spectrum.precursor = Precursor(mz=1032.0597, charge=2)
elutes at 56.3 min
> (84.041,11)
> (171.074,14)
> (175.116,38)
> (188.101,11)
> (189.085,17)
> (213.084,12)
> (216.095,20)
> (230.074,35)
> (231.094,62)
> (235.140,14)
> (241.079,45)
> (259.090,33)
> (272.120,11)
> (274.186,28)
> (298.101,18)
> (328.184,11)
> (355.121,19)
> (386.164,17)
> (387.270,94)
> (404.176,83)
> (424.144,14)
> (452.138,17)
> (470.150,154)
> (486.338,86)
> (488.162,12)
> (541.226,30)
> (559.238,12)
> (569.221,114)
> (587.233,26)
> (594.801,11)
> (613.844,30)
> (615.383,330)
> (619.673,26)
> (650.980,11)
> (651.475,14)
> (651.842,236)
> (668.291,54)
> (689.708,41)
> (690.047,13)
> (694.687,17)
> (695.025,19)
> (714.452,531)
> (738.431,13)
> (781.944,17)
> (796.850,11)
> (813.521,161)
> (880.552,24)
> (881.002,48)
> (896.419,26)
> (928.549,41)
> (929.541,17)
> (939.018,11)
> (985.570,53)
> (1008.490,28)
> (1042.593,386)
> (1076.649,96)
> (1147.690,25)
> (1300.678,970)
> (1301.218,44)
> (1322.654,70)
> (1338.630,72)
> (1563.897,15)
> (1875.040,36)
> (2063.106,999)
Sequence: STNTPSSLQAPHIQEIVIK, good, 90%
Mods: none
Molecular formula: C90H151N25O30
Intensity explained: 25%
Bonds covered: 7 of 18
Protein's organism: Cuniculiplasma divulgatum
Measured neutral mass: 2062.105 Da
Peak identities:
2063.106 parent
1076.649 y(9)
404.176 b(4)
881.002 y(16)^2
1875.040 y(17)
1147.690 y(10)
781.944 y(14)^2
189.085 b(2)
386.164 b(4)-18
171.074 b(2)-18
738.431 y(13)^2

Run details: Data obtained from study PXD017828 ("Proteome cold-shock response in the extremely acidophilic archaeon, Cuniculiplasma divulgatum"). In terms of species, the sample is from Cuniculiplasma divulgatum. The study asks how the acidophilic archaeon Cuniculiplasma divulgatum responds to a short cold shock. Triplicate exponential cultures grown at 37 °C were split; one half was placed at 0 °C for 3 h while the other half stayed at 37 °C, and intracellular proteomes were compared by label-free quantification. Cells bead-beaten in ammonium bicarbonate with protease inhibitors; RapiGest denaturation, DTT/iodoacetamide, overnight trypsin digestion; glycophosphorylase B standard spiked; nanoACQUITY UPLC with SYNAPT G2-Si label-free quantification. Sample conditions: strain: S5 (JCM 30642T); material: cells; medium: modified DSMZ medium 88. The digest was prepared with trypsin.